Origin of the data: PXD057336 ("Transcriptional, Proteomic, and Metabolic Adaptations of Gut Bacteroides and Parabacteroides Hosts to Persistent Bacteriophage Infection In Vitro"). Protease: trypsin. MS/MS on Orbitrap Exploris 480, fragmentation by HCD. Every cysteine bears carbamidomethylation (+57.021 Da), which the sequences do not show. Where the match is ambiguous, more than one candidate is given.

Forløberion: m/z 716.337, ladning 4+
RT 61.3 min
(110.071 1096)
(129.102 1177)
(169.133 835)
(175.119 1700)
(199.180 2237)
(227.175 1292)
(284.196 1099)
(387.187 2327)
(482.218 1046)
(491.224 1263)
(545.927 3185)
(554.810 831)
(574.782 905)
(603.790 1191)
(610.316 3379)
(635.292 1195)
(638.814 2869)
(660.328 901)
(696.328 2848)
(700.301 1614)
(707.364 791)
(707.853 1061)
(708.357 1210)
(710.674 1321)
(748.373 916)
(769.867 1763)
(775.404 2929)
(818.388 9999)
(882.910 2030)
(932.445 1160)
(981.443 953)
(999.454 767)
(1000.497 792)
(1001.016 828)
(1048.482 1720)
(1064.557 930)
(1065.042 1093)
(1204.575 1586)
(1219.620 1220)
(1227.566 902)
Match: AETHNFPTTVEPFN(+0.98)GASTGTGGEIRDR, probability 90%
Chemical formula: C121H184N36O45
Intensity explained: 49%
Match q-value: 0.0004
Measured neutral mass: 2861.319 Da
Labelled peaks:
- 818.388: y16 2+
- 545.927: y16 3+
- 638.814: y13 2+
- 696.328: y14 2+
- 882.910: y17 2+
- 769.867: y15 2+
- 175.119: y1
- 700.301: b6
- 491.224: b9-H2O 2+
- 932.445: y18 2+
- 110.071: H immonium
- 981.443: b9-H2O
- 574.782: y11 2+
- 1227.566: b11
- 999.454: b9